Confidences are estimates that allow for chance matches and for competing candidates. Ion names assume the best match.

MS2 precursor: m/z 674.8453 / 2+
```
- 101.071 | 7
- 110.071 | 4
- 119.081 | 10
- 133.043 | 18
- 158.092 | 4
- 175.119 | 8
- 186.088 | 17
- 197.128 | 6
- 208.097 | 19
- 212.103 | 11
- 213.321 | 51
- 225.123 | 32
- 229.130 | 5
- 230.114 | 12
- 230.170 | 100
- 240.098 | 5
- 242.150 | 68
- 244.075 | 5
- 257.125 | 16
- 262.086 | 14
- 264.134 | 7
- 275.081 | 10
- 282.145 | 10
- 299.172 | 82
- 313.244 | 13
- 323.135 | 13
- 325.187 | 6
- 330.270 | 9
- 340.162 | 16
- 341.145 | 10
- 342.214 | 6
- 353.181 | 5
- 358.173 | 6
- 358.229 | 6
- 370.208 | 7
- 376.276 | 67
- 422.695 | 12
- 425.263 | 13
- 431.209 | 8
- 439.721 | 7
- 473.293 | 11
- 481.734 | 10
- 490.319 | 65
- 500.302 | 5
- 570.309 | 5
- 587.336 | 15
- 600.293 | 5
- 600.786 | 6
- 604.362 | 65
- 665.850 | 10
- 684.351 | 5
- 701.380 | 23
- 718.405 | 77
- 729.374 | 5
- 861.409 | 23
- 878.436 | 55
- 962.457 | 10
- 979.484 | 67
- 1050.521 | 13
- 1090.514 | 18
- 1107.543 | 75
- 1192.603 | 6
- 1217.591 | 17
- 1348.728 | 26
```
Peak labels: 230.17: intact tag, 299.17: b3, 718.41: y4, 1107.54: y8, 242.15: b2, 979.48: y6, 376.28: y1, 490.32: y2, 604.36: y3, 878.44: y5, 225.12: b2-NH3, 701.38: y4-NH3, 861.41: y5-NH3, 1090.51: y8-NH3, 133.04: immonium C(cam), 1217.59: y9-H2O, 186.09: QG internal, 257.13: QGA internal, 587.34: y3-NH3, 262.09: TC[+57.0215] internal, 1050.52: y7, 230.11: GAT internal, 212.10: GAT-H2O internal, 473.29: y2-NH3, 962.46: y6-NH3, 282.15: b3-NH3, 481.73: y6-NH3++, 275.08: C[+57.0215]N internal, 431.21: y5-NH3++, 370.21: b4, 439.72: y5++, 101.07: immonium Q, 358.17: QGAT internal, 342.21: a4, 353.18: b4-NH3, 244.08: TC[+57.0215]-H2O internal, 158.09: QG-CO internal
Candidate: LQGATC[+57.0215]NNNK[+229.1629]
Probability correct: 0.99
Close rivals: none in contention
Theoretical neutral mass: 1347.6768 Da
Precursor mass error: -0.5 ppm
Cleavages seen: 8 of 9
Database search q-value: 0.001
Stretches of unproven order: L1-Q2

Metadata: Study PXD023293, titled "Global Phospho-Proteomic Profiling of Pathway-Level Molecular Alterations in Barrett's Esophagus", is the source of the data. Source species: Homo sapiens. Sample conditions: material: esophageal biopsy; multiplexed: Barrett's esophagus, paired adjacent normal and non-Barrett's control biopsies. Proteolysis: trypsin. Instrument | Q Exactive HF-X. Note that fragments of known charge are reported as if singly charged.